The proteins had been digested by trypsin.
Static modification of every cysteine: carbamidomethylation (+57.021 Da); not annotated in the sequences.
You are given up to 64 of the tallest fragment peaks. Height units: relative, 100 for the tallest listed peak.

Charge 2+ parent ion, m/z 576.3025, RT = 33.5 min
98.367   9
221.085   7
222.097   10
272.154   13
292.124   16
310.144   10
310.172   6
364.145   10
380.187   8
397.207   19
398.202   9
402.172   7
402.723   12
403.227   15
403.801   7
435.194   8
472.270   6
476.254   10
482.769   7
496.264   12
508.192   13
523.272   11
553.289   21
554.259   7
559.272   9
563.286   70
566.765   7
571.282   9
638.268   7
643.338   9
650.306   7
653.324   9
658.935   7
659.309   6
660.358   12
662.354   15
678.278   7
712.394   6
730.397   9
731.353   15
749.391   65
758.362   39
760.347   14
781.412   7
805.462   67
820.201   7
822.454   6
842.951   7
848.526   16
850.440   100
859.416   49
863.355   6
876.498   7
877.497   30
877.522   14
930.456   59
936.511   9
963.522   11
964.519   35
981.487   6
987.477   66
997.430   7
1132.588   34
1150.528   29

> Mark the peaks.
476.254 y_4, 563.286 y_5 +S, 662.354 y_6 +V, 749.391 y_7 +S, 850.440 y_8 +T, 963.522 y_9 +L, 403.227 b_4

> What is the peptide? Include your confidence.
STLTSVSGFPR, probability 99%

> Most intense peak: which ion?
At m/z 850.440 the ion is y_8, which denotes the last 8 residues (TSVSGFPR), charge 1+.

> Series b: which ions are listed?
b4.

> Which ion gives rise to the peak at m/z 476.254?
For m/z 476.254, the assignment is y_4: the last 4 residues (GFPR), charge 1+.